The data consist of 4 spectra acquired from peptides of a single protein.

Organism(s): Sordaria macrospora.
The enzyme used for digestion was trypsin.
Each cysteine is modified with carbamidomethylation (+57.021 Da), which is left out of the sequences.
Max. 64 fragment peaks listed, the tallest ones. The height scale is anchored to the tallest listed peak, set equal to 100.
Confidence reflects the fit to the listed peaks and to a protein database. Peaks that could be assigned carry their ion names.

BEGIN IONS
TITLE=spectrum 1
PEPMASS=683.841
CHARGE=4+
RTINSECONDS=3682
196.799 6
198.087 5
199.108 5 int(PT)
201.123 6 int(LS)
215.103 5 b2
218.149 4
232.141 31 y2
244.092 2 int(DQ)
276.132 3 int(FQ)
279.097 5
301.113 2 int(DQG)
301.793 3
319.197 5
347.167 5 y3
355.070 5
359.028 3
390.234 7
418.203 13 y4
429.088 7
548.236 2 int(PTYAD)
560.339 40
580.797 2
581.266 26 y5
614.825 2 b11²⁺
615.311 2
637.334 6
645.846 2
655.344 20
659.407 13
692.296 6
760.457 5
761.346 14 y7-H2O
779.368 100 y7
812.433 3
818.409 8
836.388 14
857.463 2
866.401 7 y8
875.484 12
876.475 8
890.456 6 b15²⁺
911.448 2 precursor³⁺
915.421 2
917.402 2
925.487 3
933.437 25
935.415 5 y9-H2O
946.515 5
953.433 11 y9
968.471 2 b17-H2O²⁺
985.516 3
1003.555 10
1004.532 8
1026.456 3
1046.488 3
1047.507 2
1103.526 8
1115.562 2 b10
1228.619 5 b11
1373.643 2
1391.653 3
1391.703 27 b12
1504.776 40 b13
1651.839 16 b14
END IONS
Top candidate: VDQGLSQLHHLYLFQSSPTYADGR
Probability correct: 0.99
Runners-up: -
Probable co-eluting peptide: KYYTVYDLGADTVGIATAK/3 at m/z 683.69, with y2 218.149, y3 319.197, y4 390.234, y6 560.339, b5 655.344, y7 659.407, y8 760.457, b6 818.409, y9 875.484, b7 933.437, y10 946.515

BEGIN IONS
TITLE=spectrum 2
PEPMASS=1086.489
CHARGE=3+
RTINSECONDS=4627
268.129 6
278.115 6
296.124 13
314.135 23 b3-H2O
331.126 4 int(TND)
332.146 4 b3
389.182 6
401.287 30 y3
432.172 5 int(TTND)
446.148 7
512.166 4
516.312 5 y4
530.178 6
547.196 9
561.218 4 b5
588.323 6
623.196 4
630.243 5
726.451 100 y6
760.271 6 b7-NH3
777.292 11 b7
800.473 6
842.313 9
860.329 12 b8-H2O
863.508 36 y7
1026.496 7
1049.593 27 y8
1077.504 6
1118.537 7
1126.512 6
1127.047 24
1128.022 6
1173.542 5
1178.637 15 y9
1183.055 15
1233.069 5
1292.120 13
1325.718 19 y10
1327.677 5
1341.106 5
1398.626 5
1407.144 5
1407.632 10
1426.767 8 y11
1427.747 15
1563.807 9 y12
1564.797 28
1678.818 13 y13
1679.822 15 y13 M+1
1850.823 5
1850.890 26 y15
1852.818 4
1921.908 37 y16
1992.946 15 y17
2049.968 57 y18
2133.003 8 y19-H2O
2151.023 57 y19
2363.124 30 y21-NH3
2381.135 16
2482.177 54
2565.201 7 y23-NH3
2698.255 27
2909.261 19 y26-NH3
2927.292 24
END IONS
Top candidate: [Acetyl]-STTNDDTTQTTGAAGDDHTFEWHPLDLIR
Probability correct: 0.99
Runners-up: -

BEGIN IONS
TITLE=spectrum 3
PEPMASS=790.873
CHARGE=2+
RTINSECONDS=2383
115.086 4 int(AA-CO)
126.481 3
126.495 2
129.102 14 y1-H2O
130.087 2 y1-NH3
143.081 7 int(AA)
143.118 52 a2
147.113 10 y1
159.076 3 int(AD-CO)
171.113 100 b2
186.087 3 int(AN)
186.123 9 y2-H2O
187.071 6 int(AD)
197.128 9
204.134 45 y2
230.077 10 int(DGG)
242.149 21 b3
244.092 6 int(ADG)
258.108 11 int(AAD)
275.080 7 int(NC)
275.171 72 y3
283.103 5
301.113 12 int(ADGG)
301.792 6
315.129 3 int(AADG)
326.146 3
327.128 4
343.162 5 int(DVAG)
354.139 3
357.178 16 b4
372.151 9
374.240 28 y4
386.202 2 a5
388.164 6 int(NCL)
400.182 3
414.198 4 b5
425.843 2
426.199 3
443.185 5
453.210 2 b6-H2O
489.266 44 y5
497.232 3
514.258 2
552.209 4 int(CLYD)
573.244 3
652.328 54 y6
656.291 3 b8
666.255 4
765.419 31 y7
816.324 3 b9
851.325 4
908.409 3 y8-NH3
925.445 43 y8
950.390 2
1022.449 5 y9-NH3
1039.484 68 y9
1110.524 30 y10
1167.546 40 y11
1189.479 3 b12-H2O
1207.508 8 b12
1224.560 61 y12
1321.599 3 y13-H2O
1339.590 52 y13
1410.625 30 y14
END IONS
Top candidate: VAADGGANCLYDVAGK
Probability correct: 0.99
Runners-up: -

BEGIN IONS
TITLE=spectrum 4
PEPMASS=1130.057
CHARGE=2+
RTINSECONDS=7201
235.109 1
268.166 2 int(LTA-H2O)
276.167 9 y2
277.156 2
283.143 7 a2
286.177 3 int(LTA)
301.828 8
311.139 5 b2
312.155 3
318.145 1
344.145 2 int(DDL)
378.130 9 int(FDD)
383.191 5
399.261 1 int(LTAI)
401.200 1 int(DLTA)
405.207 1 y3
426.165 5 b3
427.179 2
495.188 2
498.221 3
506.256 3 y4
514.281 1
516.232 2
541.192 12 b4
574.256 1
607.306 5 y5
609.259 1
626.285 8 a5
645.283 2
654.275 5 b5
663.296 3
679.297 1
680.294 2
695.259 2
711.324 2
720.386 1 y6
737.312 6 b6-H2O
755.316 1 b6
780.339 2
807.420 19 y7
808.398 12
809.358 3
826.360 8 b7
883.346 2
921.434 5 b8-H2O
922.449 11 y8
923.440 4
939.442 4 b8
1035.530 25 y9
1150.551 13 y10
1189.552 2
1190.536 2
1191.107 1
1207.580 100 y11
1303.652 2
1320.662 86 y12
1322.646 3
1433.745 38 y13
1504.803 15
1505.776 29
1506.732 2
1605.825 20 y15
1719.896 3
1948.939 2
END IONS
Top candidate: YFDDLTAIIGDLDSLTTETR
Probability correct: 0.99
Runners-up: -

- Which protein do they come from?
  Thiamine pyrophosphokinase (SMACR_05633, A0A8S8ZM02).

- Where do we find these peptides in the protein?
  STTNDDTTQTTGAAGDDHTFEWHPLDLIR (2-30), VAADGGANCLYDVAGK (87-102), YFDDLTAIIGDLDSLTTETR (107-126), VDQGLSQLHHLYLFQSSPTYADGR (186-209).

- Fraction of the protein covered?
  28% (89 of 313 residues).